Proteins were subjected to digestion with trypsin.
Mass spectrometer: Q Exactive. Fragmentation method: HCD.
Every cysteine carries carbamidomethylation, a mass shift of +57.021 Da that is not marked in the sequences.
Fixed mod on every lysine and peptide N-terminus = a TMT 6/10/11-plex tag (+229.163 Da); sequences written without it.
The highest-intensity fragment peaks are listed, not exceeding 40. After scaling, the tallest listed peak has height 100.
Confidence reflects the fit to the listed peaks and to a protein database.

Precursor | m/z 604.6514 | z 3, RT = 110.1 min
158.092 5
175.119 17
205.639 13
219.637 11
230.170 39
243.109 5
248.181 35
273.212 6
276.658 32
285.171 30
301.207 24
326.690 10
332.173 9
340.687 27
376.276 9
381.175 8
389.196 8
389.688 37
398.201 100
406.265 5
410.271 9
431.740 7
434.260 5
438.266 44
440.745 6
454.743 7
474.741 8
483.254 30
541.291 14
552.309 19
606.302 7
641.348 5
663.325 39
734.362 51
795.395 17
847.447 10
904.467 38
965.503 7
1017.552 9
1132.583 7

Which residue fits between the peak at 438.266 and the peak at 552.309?
The gap comes to 114.043. The residue that fits is asparagine (N), residue mass 114.043.

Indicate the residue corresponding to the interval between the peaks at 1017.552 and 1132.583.
Between the peaks lies a gap of 115.031, matching aspartate (D), for which the residue mass is 115.027.

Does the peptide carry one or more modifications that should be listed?
Negative.

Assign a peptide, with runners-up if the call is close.
  AHNQDLGLAGSCLAR | 0.99

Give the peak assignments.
{"b5²⁺": 398.20, "y7": 734.36, "b2": 438.27, "y6": 663.33, "whole tag": 230.17, "y9": 904.47, "b5-NH3²⁺": 389.69, "b3²⁺": 276.66, "b7²⁺": 483.25, "b4²⁺": 340.69, "b1": 301.21, "b3": 552.31, "y1": 175.12, "b5": 795.40, "b2²⁺": 219.64, "y8": 847.45, "y10": 1017.55, "a2": 410.27, "b4-NH3²⁺": 332.17, "b7-NH3²⁺": 474.74, "b5-H2O²⁺": 389.20, "y11": 1132.58, "b7": 965.50, "b6²⁺": 454.74, "y5": 606.30, "a1": 273.21, "y1-NH3": 158.09, "internal NQ": 243.11}